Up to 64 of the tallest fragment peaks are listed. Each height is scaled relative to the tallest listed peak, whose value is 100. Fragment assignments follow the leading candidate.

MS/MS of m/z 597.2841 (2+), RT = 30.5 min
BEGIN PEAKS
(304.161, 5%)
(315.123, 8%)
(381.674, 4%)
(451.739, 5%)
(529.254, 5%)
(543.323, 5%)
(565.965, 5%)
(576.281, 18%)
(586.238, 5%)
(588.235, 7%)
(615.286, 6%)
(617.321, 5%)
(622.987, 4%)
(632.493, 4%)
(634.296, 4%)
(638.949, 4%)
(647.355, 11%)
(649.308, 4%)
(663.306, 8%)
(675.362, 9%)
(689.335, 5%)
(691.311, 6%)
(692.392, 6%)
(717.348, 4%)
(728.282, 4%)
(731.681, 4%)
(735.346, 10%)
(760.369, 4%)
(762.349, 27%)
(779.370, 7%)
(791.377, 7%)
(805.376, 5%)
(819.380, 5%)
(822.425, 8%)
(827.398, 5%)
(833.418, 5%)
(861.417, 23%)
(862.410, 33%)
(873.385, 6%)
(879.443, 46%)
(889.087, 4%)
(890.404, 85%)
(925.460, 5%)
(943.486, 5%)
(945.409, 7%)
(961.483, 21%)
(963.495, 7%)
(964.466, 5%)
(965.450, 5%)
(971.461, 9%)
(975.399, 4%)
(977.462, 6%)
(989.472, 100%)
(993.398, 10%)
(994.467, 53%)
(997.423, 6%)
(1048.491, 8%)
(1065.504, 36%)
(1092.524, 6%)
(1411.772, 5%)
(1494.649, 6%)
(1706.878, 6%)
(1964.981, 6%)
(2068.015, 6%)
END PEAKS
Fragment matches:
* 304.161 = y2
* 822.425 = y6
* 879.443 = y7
* 994.467 = y8
* 1065.504 = y9
* 315.123 = b4
* 615.286 = b7
* 762.349 = b8
* 381.674 = b8^2
* 890.404 = b9
* 989.472 = b10
* 861.417 = y7-H2O
* 862.410 = y7-NH3
* 1048.491 = y9-NH3
* 873.385 = b9-NH3
* 971.461 = b10-H2O
* 961.483 = a10
Leading candidate: GAADGSRFQVW
How sure: 0.99
Formula: C53H76N16O16 | Calculated monoisotopic mass: 1192.5625 Da | Intensity explained: 63% | Cleavages seen: 8 of 10 | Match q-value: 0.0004 | Neutral mass: 1192.554 Da

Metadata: The sample material stems from Homo sapiens. The study maps the HLA class I immunopeptidome of mesothelioma to find candidate vaccine antigens such as cancer-testis antigens, endogenous retrovirus peptides and modified peptides. This deposit holds four pleural effusion cell samples, one per patient with epithelioid mesothelioma, each analysed once; there is no control group. The sample: material: pleural effusion cells; clinical group: epithelioid malignant pleural mesothelioma; extract: HLA class I peptides (W6/32 immunoprecipitation). The peptides were analyzed without enzymatic digestion. Instrument = Bruker Daltonics timsTOF series.